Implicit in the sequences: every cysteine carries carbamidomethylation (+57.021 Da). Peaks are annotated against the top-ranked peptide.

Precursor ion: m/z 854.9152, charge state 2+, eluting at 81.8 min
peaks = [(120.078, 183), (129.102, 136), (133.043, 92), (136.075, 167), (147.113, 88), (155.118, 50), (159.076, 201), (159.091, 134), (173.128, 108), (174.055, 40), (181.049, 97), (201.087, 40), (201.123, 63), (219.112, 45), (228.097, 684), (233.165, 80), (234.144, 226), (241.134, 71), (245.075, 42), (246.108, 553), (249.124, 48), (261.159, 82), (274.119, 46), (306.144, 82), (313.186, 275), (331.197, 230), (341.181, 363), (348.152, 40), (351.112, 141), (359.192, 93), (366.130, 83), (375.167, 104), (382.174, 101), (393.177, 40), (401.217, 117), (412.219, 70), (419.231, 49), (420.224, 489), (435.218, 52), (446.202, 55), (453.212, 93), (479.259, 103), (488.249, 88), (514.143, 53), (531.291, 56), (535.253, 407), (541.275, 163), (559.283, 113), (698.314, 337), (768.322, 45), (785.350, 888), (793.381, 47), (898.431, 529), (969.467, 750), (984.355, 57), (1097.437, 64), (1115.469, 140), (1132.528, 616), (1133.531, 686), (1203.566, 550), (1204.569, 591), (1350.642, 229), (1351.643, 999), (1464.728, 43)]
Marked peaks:
129.102  y1-H2O
136.075  imm Y
147.113  y1
159.076  b2
159.091  imm W
173.128  internal SI-CO
201.123  internal SI
219.112  internal FA
228.097  b3-H2O
233.165  internal IF-CO
234.144  y2
246.108  b3
261.159  internal IF
274.119  internal WS
306.144  internal AYA
331.197  a4
341.181  b4-H2O
359.192  b4
366.130  internal SYD
382.174  internal FAY
419.231  internal SIFA
420.224  y3
453.212  internal FAYA
488.249  b5-H2O
535.253  y4
559.283  b6-H2O
698.314  y5
768.322  y6-NH3
785.350  y6
793.381  b8-H2O
898.431  y7
969.467  y8
1132.528  y9
1133.531  y9 13C
1203.566  y10
1204.569  y10 13C
1350.642  y11
Best match: TGSIFAYAISYDWSK - 99%
Mods: none; Elemental formula: C81H113N17O24; Precursor error: +0.8 ppm; Bond coverage: 13 of 14; Taxon: Sordaria macrospora; Observed mass: 1707.816 Da; Stretches of unproven order: T1-G2

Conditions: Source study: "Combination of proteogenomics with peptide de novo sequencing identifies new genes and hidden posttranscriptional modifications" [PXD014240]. The biological material was derived from Sordaria macrospora. Sample conditions: strain: R19027 (wild type); genotype: wild type; genome: PRJNA391581; material: mycelium; time: 7 days; medium: BMM liquid medium; method: trypsin digestion, pH 8. Digestion enzyme: trypsin.